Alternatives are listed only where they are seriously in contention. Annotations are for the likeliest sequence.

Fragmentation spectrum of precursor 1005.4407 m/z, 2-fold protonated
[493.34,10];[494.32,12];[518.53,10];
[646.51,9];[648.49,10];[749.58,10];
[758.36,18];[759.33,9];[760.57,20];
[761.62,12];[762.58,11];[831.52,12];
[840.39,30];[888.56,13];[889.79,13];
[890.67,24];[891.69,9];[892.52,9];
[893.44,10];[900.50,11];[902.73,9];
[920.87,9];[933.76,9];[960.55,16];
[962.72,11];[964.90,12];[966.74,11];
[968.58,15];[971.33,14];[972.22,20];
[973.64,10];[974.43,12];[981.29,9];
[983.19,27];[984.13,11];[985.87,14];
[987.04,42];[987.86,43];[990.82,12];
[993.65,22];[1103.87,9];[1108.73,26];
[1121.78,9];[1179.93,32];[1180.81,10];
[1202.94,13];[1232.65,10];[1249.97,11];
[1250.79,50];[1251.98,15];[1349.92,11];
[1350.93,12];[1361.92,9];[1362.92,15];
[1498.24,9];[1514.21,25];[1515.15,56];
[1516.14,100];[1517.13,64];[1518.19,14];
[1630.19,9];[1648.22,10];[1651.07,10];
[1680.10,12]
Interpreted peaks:
749.58  y6
993.65  y8
1108.73  y9
1179.93  y10
1250.79  y11
1349.92  y12
890.67  y16 2+
760.57  b7
831.52  b8
902.73  b9
761.62  b7 isotope
1180.81  y10 isotope
1251.98  y11 isotope
ID: MVEGDEVAADDEFLQEGR (confidence 90%)
Mods: none | Chemical formula: C83H128N22O34S | Theoretical neutral mass: 2008.8684 Da | Intensity explained: 22% | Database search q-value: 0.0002 | Observed mass: 2008.867 Da | Order not fixed by the main ion series: M1-V2, E3-E6, D11-E12, F13-R18

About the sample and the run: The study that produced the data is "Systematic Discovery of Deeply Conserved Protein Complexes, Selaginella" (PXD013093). Source organism: Selaginella moellendorffii. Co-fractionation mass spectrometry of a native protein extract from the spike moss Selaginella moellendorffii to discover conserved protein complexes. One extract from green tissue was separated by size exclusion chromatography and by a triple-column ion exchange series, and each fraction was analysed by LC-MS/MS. Sample details: run type: fraction series; material: green tissue; extract: native protein extract, size exclusion chromatography; fraction: SEC fraction 05. Protease for the digest: trypsin. Which instrument? Orbitrap Fusion Lumos. The fragment scans are low resolution (about ±0.5 m/z).